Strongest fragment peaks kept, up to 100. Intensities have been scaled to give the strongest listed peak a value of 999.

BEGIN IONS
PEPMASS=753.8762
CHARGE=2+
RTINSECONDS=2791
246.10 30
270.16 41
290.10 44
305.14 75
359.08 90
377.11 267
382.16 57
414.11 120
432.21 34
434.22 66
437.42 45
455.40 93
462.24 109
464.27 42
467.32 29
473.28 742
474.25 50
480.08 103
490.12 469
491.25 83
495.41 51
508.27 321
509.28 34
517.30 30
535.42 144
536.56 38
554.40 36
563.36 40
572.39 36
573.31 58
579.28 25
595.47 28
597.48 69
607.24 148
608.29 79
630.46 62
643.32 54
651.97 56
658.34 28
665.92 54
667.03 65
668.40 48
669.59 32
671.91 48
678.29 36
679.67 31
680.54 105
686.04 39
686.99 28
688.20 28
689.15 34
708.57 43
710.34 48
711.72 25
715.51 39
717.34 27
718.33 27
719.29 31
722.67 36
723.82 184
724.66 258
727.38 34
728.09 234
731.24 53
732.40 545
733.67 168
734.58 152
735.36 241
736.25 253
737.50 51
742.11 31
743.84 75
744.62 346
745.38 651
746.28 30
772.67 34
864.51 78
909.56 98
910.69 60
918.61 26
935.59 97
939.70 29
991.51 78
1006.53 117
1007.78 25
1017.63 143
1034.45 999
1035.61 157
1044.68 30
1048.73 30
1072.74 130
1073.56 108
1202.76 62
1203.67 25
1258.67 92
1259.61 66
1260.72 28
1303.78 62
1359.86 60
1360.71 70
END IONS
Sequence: (carb)-MQRFEEAVPATGK, low
Ions assigned: y3 at 305.14, y4-NH3 at 359.08, y5-H2O at 455.40, y5 at 473.28, y5 M+1 at 474.25, y6-H2O at 554.40, y6 at 572.39, y7 at 643.32, b5-H2O at 717.34, b5 at 735.36, prec-H2O++ at 744.62, b6 at 864.51, b7 at 935.59, a8 at 1006.53, b8 at 1034.45, b8 M+1 at 1035.61, b10 at 1202.76, b10 M+1 at 1203.67, b11 at 1303.78, b12 at 1360.71

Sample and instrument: Biological source: Acidithiobacillus caldus. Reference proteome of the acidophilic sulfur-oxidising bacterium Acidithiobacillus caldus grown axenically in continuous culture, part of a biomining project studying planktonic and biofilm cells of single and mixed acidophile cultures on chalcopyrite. Experimental condition: strain: DSM 8584; genome: GCF_000175575.2; setting: axenic continuous culture, 38 °C; medium: Mackintosh basal salt medium with 5 mM potassium tetrathionate, pH 2.0. Proteolytic enzyme: trypsin. Recorded with CID fragmentation (instrument: LTQ Orbitrap Elite). Fragment tolerance: 0.5 m/z.